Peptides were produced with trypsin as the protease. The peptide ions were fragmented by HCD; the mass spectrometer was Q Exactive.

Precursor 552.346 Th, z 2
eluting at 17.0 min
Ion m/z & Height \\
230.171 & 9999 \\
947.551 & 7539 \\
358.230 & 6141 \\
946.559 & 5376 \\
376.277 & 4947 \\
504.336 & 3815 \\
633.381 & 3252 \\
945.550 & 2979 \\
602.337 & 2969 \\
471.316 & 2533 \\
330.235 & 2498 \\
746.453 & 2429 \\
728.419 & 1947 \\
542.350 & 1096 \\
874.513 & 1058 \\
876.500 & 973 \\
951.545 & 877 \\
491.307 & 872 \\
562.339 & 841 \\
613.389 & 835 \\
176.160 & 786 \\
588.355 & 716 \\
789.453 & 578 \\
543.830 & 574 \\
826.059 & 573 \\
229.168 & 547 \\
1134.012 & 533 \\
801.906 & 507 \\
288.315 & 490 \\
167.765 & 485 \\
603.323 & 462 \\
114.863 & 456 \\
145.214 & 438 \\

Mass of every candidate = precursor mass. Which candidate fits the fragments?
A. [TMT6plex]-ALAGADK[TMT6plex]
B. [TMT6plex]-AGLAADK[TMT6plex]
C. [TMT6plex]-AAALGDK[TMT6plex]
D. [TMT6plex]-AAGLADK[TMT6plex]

B, which is [TMT6plex]-AGLAADK[TMT6plex].

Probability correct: 99%
Peak assignments:
376.277: y1
491.307: y2
562.339: y3
633.381: y4
746.453: y5
358.230: b2
471.316: b3
542.350: b4
613.389: b5
728.419: b6
330.235: a2
543.830: parent-17^2
230.171: whole tag